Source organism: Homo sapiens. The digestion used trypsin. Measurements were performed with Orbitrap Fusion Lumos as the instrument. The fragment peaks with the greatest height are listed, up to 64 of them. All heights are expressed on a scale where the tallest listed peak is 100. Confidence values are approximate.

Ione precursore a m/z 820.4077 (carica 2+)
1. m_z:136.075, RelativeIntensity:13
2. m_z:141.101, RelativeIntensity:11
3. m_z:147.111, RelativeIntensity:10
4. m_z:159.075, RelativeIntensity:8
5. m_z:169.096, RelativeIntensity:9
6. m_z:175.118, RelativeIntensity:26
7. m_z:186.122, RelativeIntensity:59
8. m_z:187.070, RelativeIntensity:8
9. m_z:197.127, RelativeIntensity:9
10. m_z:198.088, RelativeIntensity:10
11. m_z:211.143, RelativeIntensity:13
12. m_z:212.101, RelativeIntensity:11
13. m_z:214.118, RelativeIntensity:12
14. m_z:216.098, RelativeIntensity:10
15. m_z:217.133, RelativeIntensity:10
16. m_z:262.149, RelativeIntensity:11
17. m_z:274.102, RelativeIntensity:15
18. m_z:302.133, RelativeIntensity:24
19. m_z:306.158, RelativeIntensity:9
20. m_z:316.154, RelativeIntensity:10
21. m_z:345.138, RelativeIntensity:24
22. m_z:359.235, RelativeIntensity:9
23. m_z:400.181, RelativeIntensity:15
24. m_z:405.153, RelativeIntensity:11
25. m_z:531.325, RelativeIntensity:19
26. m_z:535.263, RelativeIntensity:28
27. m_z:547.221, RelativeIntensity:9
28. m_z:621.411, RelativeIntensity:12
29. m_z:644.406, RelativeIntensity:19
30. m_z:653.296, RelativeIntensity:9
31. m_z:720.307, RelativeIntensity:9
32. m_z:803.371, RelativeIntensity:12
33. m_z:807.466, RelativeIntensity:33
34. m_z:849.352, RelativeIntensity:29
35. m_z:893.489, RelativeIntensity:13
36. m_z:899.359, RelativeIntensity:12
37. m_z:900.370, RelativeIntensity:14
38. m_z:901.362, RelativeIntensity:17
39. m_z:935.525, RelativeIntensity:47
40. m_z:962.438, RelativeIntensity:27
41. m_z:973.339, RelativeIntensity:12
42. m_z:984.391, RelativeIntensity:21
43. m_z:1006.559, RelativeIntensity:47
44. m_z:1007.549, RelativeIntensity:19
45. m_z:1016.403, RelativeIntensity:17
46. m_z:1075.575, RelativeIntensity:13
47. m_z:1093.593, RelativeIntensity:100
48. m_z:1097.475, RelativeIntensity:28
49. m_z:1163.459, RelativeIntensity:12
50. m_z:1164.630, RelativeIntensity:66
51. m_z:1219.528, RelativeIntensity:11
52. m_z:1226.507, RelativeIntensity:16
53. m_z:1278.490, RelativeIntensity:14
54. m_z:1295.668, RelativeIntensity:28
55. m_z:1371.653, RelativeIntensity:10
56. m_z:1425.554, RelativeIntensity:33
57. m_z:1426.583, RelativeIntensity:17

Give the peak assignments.
1093.593 y10, 1164.630 y11, 935.525 y8, 1006.559 y9, 807.466 y7, 1295.668 y12, 175.118 y1, 345.138 b4, 644.406 y6, 531.325 y5, 274.102 internal-SGE, 136.075 imm(Y), 1075.575 y10-H2O, 216.098 b3, 198.088 b3-H2O, 359.235 y3, 547.221 b6, 187.070 internal-GE, 159.075 b2

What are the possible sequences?
ASGEMASAQYITAALR
Match confidence: 0.99

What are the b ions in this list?
b2, b3, b4 and b6.

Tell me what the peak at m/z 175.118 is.
mz=175.118; ion=y1; description=the last residue (R), charge 1+

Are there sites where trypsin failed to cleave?
No.